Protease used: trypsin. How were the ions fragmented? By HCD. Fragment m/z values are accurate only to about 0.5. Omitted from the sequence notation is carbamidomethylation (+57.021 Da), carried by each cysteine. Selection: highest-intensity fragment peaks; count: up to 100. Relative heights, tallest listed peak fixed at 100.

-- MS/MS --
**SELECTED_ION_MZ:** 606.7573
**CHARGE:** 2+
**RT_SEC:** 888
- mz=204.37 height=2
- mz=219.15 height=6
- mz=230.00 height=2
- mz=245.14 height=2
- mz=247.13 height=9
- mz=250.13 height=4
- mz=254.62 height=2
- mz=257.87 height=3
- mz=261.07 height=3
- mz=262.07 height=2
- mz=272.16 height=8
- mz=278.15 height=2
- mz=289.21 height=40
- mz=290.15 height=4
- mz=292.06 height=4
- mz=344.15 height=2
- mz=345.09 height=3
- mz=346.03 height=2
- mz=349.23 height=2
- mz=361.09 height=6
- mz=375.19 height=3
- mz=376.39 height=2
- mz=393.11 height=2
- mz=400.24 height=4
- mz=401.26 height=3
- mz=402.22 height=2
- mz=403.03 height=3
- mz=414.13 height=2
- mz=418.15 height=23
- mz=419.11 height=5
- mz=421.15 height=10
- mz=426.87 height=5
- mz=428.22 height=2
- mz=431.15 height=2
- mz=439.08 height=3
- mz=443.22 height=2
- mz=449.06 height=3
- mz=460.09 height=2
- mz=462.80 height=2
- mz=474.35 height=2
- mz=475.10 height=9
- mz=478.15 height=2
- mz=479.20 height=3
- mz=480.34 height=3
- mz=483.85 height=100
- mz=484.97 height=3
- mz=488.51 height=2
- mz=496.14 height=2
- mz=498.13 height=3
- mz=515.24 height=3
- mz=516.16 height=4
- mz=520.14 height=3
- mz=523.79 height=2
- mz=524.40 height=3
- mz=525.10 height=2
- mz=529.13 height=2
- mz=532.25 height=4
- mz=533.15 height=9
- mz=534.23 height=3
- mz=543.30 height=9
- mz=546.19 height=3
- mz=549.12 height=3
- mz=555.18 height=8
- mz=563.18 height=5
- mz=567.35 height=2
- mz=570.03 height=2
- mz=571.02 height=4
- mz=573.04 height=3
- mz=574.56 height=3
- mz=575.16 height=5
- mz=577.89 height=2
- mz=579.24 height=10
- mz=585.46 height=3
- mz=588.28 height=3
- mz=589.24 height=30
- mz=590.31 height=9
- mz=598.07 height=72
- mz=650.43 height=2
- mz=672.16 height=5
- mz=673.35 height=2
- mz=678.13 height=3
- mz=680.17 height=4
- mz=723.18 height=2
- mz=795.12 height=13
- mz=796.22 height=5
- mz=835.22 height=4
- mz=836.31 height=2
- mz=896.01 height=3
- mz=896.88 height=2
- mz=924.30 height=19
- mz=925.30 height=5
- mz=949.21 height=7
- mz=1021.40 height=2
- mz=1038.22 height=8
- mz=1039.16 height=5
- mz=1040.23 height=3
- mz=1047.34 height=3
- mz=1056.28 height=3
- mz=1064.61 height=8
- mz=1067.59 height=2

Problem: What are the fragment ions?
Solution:
y2 +NR 289.21
y3 +E 418.15
y4 +D 533.15
y7++ +NYR 483.85
b2 +MD 247.13
b3 +N 361.09
b5 +YR 680.17
b6 +D 795.12
b7 +E 924.30
b8 +N 1038.22
y4-H2O 515.24
b3-NH3 344.15
b8-NH3 1021.40
prec-H2O++ 598.07
y3 13C 419.11
y4 13C 534.23
b6 13C 796.22
b7 13C 925.30
b8 13C 1039.16

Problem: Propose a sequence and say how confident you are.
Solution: MDNYRDENR
Confidence in the match: high, 99%